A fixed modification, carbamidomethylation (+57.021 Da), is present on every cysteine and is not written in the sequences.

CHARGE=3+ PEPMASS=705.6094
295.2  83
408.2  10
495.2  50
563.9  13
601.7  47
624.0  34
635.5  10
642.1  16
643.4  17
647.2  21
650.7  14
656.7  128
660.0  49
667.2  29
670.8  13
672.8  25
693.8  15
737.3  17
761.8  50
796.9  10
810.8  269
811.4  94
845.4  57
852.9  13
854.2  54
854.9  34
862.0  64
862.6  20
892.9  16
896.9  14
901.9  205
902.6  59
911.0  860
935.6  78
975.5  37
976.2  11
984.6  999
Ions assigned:
295.2	y2 +FE
495.2	y4 +SL
810.8	b13++
854.2	b14++ +S
911.0	b15++ +L
984.6	b16++ +F
656.7	b16+++
660.0	b11-H3PO4++
761.8	b13-H3PO4++
845.4	b14-H2O++
862.0	b15-H3PO4++
901.9	b15-H2O++
935.6	b16-H3PO4++
975.5	b16-H2O++
Peptide: KEEKEES[Phospho]DDDMGFSLFE (high)
Modified residues: phosphorylation on S7 | Precursor error: -0.5 ppm | Intensity explained: 84% | Bond coverage: 4 of 16 | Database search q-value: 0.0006 | Neutral mass: 2113.806 Da | Order taken from the database: K1-F13

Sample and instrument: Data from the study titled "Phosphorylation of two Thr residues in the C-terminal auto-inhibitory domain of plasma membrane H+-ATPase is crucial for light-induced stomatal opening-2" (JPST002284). Origin (species): Arabidopsis thaliana. Recorded for this sample: material: guard cell protoplasts; extract: phosphopeptide enrichment (HAMMOC titania). Peptides were produced with trypsin as the protease. The experiment used LTQ Orbitrap as its mass spectrometer. Fragment m/z values are accurate only to about 0.5.